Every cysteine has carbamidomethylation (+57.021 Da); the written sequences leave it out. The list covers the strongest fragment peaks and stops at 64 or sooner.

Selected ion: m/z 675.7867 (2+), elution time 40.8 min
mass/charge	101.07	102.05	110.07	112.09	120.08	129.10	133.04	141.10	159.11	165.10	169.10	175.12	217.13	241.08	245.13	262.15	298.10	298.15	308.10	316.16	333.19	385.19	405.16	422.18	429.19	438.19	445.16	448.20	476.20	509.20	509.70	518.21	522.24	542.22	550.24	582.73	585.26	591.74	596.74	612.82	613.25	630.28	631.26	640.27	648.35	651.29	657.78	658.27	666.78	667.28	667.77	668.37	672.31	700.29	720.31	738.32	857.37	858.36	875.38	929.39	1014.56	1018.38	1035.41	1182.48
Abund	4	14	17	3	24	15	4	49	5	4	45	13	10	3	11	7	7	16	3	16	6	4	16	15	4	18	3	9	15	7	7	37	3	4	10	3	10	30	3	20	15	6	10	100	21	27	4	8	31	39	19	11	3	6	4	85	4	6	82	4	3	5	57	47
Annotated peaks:
mz,ion
175.12,y1+
262.15,y2+
422.18,y3+
550.24,y4+
651.29,y5+
738.32,y6+
875.38,y7+
438.19,y7++
1035.41,y8+
518.21,y8++
1182.48,y9+
591.74,y9++
640.27,y10++
169.10,b2+
316.16,b3+
476.20,b4+
613.25,b5+
700.29,b6+
929.39,b8+
245.13,y2-NH3+
405.16,y3-NH3+
720.31,y6-H2O+
857.37,y7-H2O+
858.36,y7-NH3+
429.19,y7-H2O++
1018.38,y8-NH3+
509.20,y8-H2O++
509.70,y8-NH3++
582.73,y9-H2O++
631.26,y10-H2O++
298.15,b3-H2O+
141.10,a2+
448.20,a4+
585.26,a5+
666.78,p-H2O++
298.10,internal-CH
308.10,internal-FC
445.16,internal-FCH
542.22,internal-PFCH
101.07,immonium Q
110.07,immonium H
112.09,immonium R-NH3
120.08,immonium F
133.04,immonium C(cam)
667.28,p-H2O++ isotope
Putative IDs:
- APFCHSTQCSR (0.99)
PTMs: only the fixed ones; Elemental formula: C54H83N19O18S2; Precursor error: -1.2 ppm; Observed mass: 1349.559 Da; Order not fixed by the main ion series: none

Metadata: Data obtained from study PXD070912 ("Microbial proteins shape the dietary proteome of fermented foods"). Conditions of this sample: material: tempeh; extract: SDS lysate, S-Trap tryptic peptides. Peptides were produced with trypsin as the protease. The fragmentation method was HCD, and the measurements were made on Orbitrap Exploris 480.